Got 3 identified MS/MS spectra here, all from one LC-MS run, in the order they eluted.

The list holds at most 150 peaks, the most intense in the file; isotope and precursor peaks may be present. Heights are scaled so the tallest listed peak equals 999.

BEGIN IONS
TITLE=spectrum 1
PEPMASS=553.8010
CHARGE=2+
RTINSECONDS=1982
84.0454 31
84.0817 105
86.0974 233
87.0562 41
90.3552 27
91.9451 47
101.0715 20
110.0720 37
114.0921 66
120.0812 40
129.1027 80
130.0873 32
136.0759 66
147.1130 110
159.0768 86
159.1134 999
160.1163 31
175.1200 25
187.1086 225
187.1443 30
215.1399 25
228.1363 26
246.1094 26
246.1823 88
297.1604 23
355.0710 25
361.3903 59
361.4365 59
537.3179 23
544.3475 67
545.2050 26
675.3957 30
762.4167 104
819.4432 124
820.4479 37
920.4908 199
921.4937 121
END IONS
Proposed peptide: SVTGSMANIVK
How sure: confident
Mods: none
Assignments:
159.1134 a2
86.0974 immonium L/I
187.1086 b2
920.4908 y9
819.4432 y8
921.4937 y9 iso1
147.1130 y1
84.0817 immonium K-NH3
762.4167 y7
246.1823 y2
159.0768 int. TG
129.1027 y1-H2O
544.3475 y5
87.0562 immonium N
820.4479 y8 iso1
130.0873 y1-NH3
160.1163 a2 iso1
246.1094 int. TGS
228.1363 int. NI

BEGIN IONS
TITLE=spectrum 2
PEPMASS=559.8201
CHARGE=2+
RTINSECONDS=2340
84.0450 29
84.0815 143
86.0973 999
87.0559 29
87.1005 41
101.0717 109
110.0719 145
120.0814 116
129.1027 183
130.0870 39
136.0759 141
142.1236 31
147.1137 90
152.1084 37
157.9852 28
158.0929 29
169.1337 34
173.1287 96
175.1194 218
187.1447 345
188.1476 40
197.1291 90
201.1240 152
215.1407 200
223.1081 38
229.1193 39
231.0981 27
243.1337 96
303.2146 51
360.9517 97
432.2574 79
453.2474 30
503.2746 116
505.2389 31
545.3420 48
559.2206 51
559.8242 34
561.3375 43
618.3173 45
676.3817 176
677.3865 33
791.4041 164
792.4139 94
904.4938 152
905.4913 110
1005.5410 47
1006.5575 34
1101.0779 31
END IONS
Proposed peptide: LTLDMLEKR
How sure: confident
Mods: none
Assignments:
86.0973 immonium L/I
187.1447 a2
175.1194 y1
215.1407 b2
676.3817 y5
791.4041 y6
904.4938 y7
201.1240 int. LD-CO
84.0815 immonium K-NH3
503.2746 y8^2+
905.4913 y7 iso1
243.1337 int. LE
792.4139 y6 iso1
197.1291 b2-H2O
432.2574 y3
303.2146 y2
545.3420 y4
1005.5410 y8
87.1005 immonium L/I iso1
188.1476 a2 iso1
229.1193 int. LD
677.3865 y5 iso1
84.0450 immonium E-H2O
158.0929 y1-NH3

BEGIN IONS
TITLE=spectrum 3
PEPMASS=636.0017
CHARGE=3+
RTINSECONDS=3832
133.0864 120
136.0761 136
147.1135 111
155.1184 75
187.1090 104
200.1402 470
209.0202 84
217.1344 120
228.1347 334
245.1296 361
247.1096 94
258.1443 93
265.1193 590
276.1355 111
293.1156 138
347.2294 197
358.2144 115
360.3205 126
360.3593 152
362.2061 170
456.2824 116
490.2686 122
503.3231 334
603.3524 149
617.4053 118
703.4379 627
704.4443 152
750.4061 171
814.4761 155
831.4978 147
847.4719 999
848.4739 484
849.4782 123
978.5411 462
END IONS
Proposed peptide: NIAESVNSIMPFIQSQK
How sure: probable
Mods: none
Assignments:
847.4719 y7
848.4739 y7 iso1
200.1402 a2
228.1347 b2
750.4061 y6
362.2061 y3
603.3524 y5
849.4782 y7 iso2
490.2686 y4
358.2144 int. PFI
147.1135 y1
258.1443 y2-NH3
Another precursor seems to contribute: EYFQSLGVSIK [z=2] - b2 293.1156, y3 347.2294, y5 503.3231, y7 703.4379, y8 831.4978

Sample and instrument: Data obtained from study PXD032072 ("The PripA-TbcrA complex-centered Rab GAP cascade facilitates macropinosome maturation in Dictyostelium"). The sample originates from Dictyostelium discoideum. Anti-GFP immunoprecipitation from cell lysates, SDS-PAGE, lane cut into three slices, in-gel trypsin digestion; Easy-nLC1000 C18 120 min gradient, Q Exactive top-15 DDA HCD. Digestion was done with trypsin. MS/MS on Q Exactive, fragmentation by HCD.